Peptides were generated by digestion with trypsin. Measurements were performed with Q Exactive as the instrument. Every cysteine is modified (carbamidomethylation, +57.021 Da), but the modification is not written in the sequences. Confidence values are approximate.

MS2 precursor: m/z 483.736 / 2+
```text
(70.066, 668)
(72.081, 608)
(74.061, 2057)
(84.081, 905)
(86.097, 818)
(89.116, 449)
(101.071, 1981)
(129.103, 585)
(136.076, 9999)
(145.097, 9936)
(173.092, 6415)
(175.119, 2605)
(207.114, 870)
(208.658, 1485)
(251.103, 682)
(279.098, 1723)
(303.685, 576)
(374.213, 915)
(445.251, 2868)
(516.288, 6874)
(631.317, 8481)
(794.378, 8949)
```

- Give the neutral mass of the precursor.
  Taking the proton mass 1.00728 off the m/z and then multiplying by 2 gives 965.457 Da.

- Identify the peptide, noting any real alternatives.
  ATYDAAQAR
Conf.: 99%

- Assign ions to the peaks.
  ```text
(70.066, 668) unknown
(72.081, 608) unknown
(74.061, 2057) T immonium
(84.081, 905) unknown
(86.097, 818) unknown
(89.116, 449) unknown
(101.071, 1981) Q immonium
(129.103, 585) unknown
(136.076, 9999) Y immonium
(145.097, 9936) a2
(173.092, 6415) b2
(175.119, 2605) y1
(207.114, 870) unknown
(208.658, 1485) unknown
(251.103, 682) int YD-CO
(279.098, 1723) int YD
(303.685, 576) unknown
(374.213, 915) y3
(445.251, 2868) y4
(516.288, 6874) y5
(631.317, 8481) y6
(794.378, 8949) y7
```

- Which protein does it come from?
  Chemotaxis protein (WJ53_26490, A0AB73G7Y9, Burkholderia ubonensis), residues 177 to 185 (other genes whose proteins hold it: 2).

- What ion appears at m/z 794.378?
  The ion y7 gives the peak at m/z 794.378; it corresponds to the last 7 residues (YDAAQAR), charge 1+.